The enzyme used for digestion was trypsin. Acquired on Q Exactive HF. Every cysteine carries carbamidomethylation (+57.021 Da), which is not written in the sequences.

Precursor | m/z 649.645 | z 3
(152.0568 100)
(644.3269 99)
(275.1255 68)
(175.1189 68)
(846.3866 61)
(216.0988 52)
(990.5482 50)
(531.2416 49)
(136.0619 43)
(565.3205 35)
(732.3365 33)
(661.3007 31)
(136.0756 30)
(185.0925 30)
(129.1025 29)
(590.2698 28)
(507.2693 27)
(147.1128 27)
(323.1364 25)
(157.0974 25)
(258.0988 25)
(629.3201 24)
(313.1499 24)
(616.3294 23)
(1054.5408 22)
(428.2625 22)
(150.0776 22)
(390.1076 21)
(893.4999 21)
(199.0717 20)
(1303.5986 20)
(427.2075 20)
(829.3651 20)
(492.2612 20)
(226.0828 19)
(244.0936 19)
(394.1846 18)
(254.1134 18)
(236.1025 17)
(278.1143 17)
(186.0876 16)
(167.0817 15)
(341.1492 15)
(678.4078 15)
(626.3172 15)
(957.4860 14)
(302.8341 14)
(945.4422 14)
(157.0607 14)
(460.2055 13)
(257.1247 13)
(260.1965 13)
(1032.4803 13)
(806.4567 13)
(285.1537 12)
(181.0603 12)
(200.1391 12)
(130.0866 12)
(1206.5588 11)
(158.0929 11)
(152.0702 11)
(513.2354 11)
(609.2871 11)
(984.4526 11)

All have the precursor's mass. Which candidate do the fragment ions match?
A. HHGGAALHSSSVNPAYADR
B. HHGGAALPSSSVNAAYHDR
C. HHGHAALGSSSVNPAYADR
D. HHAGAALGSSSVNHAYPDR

Candidate B: HHGGAALPSSSVNAAYHDR.

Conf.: very high, 99%
Ions assigned: 644.33 [b_7], 275.13 [b_2], 175.12 [y_1], 846.39 [y_7], 531.24 [b_6], 732.34 [y_6], 661.30 [y_5], 136.08 [Y immonium], 590.27 [y_4], 616.33 [a_7], 1303.60 [y_12], 427.21 [y_3], 829.37 [y_7-NH3], 186.09 [internal GGA], 626.32 [b_7-H2O], 945.44 [y_8], 460.21 [b_5], 257.12 [internal NAA], 1032.48 [y_9], 285.15 [internal VNA], 1206.56 [y_11], 158.09 [y_1-NH3], 513.24 [b_6-H2O], 984.45 [b_11-H2O]